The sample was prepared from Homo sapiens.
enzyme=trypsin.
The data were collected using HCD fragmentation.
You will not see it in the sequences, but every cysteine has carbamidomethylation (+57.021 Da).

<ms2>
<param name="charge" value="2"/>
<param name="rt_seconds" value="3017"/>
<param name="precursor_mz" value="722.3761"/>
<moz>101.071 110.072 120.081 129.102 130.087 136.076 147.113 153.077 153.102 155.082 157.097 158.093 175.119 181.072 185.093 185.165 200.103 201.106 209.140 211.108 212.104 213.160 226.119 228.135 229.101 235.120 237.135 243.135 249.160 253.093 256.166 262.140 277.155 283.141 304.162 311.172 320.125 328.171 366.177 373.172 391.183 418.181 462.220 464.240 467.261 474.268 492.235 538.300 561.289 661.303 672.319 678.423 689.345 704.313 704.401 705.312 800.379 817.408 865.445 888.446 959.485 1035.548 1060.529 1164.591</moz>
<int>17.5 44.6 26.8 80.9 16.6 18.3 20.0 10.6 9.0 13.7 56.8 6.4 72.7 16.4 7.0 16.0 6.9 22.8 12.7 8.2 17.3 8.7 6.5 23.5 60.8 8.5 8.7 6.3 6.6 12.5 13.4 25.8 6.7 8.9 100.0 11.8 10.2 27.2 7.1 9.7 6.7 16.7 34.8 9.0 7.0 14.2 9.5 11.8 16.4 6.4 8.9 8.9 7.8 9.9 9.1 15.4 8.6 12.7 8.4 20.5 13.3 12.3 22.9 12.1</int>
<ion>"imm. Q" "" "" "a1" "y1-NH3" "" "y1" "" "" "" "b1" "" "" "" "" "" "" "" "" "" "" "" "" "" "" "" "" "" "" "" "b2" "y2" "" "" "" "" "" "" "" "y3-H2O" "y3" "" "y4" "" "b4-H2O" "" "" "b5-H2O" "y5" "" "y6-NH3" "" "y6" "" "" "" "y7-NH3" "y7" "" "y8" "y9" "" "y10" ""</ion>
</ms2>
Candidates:
- [Carbamyl]-LVQTAAQQVAEDK | 99%
Modifications: carbamylation on the N-terminus
Chemical formula: C60H102N18O23
Cleavages seen: 12 of 12
From protein: Protein Hikeshi (HIKESHI, Q53FT3)
Taxon: Homo sapiens
Precursor neutral mass: 1442.738 Da
Order taken from the database: none